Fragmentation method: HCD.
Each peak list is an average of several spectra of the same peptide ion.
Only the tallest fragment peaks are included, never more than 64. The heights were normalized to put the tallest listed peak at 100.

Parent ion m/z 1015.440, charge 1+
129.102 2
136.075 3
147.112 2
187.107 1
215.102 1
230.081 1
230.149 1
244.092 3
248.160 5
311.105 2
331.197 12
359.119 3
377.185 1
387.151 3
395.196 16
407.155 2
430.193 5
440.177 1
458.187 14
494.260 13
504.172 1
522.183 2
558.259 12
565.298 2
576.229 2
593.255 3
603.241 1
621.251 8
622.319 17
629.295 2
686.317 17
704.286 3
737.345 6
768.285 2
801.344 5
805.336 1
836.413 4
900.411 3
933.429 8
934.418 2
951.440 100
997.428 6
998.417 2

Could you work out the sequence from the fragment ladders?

The precursor sits at m/z 1015.440 with charge 1+, so the neutral mass is 1014.433 Da.

The y-ion series, read from the C-terminus, with a start of 19.018 (water plus a proton):
y1 147.112: +128.094 = K
y2 248.160: +101.048 = T
y3 395.196: +147.036 = M(+15.99)
y4 558.259: +163.063 = Y
y5 629.295: +71.036 = A
y6 686.317: +57.022 = G
y7 801.344: +115.027 = D
y8 900.411: +99.067 = V
Gap between the last y ion and the whole peptide (MH+): 115.03 = D

The b series is read from the N-terminus and starts from a proton (1.007):
b2 215.102: +214.095 = a gap, perhaps D + V
b4 387.151: +172.049 = a gap, perhaps D + G
b5 458.187: +71.036 = A
b6 621.251: +163.064 = Y
b7 768.285: +147.034 = M(+15.99)
Last b ion to MH+ minus water: 229.14 = a gap, perhaps K + T

Peptide match DVDGAYM[+15.9949]TK; calc. mass 1014.433 Da.

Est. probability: 99%
What each peak is: y1-H2O (129.102), imm(Y) (136.075), y1 (147.112), a2 (187.107), b2 (215.102), y2-H2O (230.149), int. DGA (244.092), y2 (248.160), y3-CH4SO (331.197), y3-H2O (377.185), b4 (387.151), y3 (395.196), int. DGAY (407.155), a5 (430.193), b5-H2O (440.177), b5 (458.187), y4-CH4SO (494.260), y4 (558.259), y5-CH4SO (565.298), a6 (593.255), b6-H2O (603.241), b6 (621.251), y6-CH4SO (622.319), y5 (629.295), y6 (686.317), b7-CH4SO (704.286), y7-CH4SO (737.345), b7 (768.285), y7 (801.344), b8-CH4SO (805.336), y8-CH4SO (836.413), y8 (900.411), precursor-CH4SO (951.440), precursor-H2O (997.428), precursor-NH3 (998.417)